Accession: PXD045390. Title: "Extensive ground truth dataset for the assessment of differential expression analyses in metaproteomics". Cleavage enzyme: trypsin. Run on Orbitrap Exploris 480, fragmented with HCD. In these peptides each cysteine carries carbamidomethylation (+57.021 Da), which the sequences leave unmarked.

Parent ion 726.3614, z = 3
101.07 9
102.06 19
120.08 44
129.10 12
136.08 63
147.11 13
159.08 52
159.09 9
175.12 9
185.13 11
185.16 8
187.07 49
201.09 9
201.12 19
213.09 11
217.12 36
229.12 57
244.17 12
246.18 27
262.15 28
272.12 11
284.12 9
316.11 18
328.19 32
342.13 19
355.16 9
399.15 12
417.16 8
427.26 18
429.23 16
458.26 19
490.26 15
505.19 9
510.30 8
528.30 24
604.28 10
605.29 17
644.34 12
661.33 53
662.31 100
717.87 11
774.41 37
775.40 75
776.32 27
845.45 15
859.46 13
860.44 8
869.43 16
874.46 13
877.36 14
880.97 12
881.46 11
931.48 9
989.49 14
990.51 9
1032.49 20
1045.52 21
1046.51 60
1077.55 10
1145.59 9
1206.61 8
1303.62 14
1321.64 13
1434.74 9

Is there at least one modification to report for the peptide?
Negative.

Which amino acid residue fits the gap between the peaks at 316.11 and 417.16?
Taking the difference yields 101.05, in agreement with threonine (T), residue mass 101.05.

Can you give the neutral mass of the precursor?
2176.062 Da, i.e. (m/z − 1.00728) × 3.

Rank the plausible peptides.
DAETAAALLDEAFSKWPDVK
ID confidence: confident

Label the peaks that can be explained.
102.06: imm. E, 120.08: imm. F, 129.10: y1-18, 147.11: y1, 159.08: a2, 159.09: imm. W, 187.07: b2, 246.18: y2, 316.11: b3, 399.15: b4-18, 417.16: b4, 458.26: y4, 644.34: y5, 661.33: y11^2, 717.87: y12^2, 774.41: y13^2, 845.45: y15^2, 859.46: y7, 880.97: y16^2, 931.48: y17^2, 1206.61: y10, 1321.64: y11, 1434.74: y12